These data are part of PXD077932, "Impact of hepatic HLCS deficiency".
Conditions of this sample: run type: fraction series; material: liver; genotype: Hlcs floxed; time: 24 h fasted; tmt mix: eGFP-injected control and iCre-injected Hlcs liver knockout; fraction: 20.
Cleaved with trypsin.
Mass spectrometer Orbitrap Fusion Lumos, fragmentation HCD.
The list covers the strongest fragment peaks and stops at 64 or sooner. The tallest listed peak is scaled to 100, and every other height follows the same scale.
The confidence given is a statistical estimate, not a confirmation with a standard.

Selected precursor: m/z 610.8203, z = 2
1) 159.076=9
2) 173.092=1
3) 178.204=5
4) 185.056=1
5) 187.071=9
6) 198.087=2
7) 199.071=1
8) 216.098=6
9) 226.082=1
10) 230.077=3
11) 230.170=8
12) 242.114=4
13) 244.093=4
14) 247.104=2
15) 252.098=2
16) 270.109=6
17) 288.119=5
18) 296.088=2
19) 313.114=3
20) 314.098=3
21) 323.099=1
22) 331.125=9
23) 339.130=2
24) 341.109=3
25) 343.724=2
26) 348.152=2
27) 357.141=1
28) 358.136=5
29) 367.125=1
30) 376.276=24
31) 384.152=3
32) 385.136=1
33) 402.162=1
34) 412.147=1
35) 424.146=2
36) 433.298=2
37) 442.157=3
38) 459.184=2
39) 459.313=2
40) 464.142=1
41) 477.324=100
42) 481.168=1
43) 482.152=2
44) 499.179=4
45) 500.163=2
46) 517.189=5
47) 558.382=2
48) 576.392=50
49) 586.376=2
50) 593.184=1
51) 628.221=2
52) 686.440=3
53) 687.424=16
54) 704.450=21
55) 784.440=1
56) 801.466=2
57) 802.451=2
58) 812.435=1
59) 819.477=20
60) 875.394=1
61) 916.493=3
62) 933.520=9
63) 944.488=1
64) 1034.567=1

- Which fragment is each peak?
  376.276: y1
477.324: y2
576.392: y3
704.450: y4
819.477: y5
933.520: y6
1034.567: y7
187.071: b2
288.119: b3
402.162: b4
517.189: b5
459.313: y2-H2O
558.382: y3-H2O
686.440: y4-H2O
687.424: y4-NH3
343.724: y4-H2O++
801.466: y5-H2O
802.451: y5-NH3
916.493: y6-NH3
270.109: b3-H2O
384.152: b4-H2O
385.136: b4-NH3
499.179: b5-H2O
500.163: b5-NH3
628.221: b6-NH3
159.076: a2
173.092: AT internal
198.087: TN-H2O internal
216.098: TN internal
230.077: ND internal
244.093: DQ internal
313.114: TND-H2O internal
331.125: TND internal
358.136: NDQ internal
459.184: TNDQ internal
230.170: intact tag

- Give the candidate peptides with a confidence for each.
  DATNDQVTK[TMT6plex]
Reliability: 99%

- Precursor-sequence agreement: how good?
  Calculation gives m/z 610.8196, hence an error of +1.1 ppm.

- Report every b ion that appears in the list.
  b2, b3, b4 and b5.

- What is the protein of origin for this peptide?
  Isocitrate dehydrogenase [NADP] cytoplasmic (Idh1, O88844), residues 50 to 58.